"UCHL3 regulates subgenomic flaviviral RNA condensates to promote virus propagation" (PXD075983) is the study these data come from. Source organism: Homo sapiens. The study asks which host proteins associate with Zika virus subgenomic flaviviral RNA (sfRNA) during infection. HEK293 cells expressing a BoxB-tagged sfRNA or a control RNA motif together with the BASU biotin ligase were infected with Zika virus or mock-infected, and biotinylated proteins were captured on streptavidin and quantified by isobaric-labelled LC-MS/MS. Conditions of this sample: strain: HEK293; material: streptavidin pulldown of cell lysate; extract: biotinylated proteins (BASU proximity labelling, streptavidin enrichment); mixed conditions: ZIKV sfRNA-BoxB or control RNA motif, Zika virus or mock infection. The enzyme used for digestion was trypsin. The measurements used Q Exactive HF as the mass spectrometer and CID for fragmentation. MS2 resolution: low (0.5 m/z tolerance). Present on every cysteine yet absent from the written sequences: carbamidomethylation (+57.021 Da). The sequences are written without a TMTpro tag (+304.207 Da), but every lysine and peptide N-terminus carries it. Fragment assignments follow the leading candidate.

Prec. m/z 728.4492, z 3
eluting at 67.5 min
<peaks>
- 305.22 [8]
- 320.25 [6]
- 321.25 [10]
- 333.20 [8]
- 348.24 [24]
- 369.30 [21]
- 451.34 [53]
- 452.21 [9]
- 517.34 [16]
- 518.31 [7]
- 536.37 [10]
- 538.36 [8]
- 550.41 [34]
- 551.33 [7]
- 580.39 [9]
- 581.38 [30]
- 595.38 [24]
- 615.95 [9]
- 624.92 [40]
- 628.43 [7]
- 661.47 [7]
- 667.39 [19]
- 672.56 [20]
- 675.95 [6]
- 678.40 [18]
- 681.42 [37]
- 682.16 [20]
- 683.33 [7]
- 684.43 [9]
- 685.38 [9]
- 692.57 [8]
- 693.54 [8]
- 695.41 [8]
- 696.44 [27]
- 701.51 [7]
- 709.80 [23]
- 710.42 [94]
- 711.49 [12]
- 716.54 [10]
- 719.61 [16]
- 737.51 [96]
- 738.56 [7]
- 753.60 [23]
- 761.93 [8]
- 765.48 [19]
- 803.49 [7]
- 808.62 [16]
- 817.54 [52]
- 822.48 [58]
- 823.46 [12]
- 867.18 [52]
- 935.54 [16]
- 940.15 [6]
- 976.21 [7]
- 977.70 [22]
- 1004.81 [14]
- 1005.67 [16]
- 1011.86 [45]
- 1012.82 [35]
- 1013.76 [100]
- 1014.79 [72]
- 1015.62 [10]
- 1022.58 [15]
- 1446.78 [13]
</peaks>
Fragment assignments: 451.34 = y1, 550.41 = y2, 678.40 = y3, 765.48 = y4, 822.48 = y5, 935.54 = y6, 1022.58 = y7, 1446.78 = y11, 737.51 = b1, 369.30 = b1^2+, 517.34 = b4^2+, 581.38 = b5^2+, 624.92 = b6^2+, 681.42 = b7^2+, 710.42 = b8^2+, 753.60 = b9^2+, 817.54 = b10^2+, 867.18 = b11^2+, 661.47 = y3-NH3, 615.95 = b6-H2O^2+, 672.56 = b7-H2O^2+, 808.62 = b10-H2O^2+, 1005.67 = a4 or y7-NH3, 452.21 = y1 iso1, 551.33 = y2 iso1, 738.56 = b1 iso1, 823.46 = y5 iso1
Suggested sequence: KPAQQSLGSQVK
Posterior probability: 99%
Alternative assignments: none
Chemical formula: C78[13C]21H170N20[15N]6O27 | Mass error: +0.1 ppm | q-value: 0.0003 | Protein: Homeobox protein CDX-2 (CDX2, Q99626) | Protein positions: 171-182 | Observed mass: 2182.326 Da | Order taken from the database: P2-Q4